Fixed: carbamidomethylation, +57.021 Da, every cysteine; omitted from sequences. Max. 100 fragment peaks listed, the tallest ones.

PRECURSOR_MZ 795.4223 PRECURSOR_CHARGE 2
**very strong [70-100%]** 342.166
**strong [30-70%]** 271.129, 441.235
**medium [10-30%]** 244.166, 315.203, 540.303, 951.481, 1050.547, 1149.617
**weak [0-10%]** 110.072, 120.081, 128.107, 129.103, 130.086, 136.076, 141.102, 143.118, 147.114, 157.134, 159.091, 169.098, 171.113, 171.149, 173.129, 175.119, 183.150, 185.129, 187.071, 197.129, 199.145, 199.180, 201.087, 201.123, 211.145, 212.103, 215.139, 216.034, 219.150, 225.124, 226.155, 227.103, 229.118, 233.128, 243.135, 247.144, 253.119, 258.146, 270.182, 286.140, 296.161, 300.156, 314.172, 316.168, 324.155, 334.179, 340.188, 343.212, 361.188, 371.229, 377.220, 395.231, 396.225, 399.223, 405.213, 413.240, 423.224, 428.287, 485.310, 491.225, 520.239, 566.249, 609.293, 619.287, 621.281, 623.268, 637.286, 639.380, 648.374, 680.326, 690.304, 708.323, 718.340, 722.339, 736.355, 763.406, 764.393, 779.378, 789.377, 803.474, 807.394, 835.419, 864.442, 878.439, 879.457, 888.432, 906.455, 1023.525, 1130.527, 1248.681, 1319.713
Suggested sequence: (+42.01)-LDAVVVSTDYGLAPK (85%)
Matched intensity: 77%; Bonds covered: 13 of 14; Protein: Arylacetamide deacetylase (Aadac, Q99PG0); Residues: 135-149; Neutral mass: 1588.830 Da
Annotated peaks: 128.11 (a1); 129.10 (y1-H2O); 130.09 (y1-NH3); 136.08 (Y immonium); 141.10 (int AP-CO); 143.12 (int AV-CO); 147.11 (y1); 157.13 (int LA-CO); 169.10 (int AP); 171.11 (int AV); 171.15 (int VV-CO); 185.13 (int LA); 187.07 (int DA); 199.15 (int VV); 226.16 (y2-H2O); 243.14 (a2); 244.17 (y2); 253.12 (b2-H2O); 270.18 (int AVV); 271.13 (b2); 286.14 (int DAV); 314.17 (a3); 315.20 (y3); 324.16 (b3-H2O); 334.18 (int YGL); 342.17 (b3); 405.21 (int YGLA); 413.24 (a4); 423.22 (b4-H2O); 428.29 (y4); 441.24 (b4); 485.31 (y5); 540.30 (b5); 648.37 (y6); 763.41 (y7); 864.44 (y8); 951.48 (y9); 1050.55 (y10); 1149.62 (y11); 1248.68 (y12); 1319.71 (y13)

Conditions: Sample from Mus musculus. Conditions of this sample: strain: C57BL/6; material: jejunum enterocytes. The enzyme used for digestion was trypsin. Frag. method: HCD.